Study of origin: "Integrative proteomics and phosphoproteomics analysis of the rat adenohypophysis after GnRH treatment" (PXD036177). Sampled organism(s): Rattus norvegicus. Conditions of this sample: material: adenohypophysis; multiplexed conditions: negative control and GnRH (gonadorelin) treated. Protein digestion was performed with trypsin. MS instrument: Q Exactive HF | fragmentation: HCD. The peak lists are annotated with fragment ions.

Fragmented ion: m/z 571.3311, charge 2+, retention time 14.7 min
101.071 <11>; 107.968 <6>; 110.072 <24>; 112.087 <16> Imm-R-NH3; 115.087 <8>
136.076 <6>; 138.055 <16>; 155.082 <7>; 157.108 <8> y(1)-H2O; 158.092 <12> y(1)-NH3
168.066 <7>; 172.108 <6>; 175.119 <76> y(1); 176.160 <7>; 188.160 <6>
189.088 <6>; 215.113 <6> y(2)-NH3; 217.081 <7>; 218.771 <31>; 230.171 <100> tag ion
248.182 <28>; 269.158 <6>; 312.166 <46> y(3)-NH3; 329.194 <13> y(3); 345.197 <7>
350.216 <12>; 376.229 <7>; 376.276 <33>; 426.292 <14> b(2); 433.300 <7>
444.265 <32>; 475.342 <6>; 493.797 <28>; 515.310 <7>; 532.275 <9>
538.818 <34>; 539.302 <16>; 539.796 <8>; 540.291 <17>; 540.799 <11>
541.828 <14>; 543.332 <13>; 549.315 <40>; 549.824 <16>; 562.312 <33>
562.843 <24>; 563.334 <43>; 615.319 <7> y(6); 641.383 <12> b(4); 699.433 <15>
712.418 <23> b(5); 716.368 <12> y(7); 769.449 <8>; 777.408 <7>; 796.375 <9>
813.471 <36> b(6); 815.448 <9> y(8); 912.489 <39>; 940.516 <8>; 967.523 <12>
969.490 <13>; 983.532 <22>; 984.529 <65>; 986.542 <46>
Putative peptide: (tmt)-PVTNATPGR
Reliability: 99%
Not ruled out: nothing close
Modified residues: a TMT 6/10/11-plex tag on the N-terminus | Formula: C46[13C]4H85N14[15N]O15 | Calculated mass: 1140.6454 Da | Precursor error: +2.0 ppm | Share of listed intensity explained: 32% | Bonds covered: 7 of 8 | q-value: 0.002 | Organism: Rattus norvegicus | Neutral mass: 1140.648 Da | Order taken from the database: P7-G8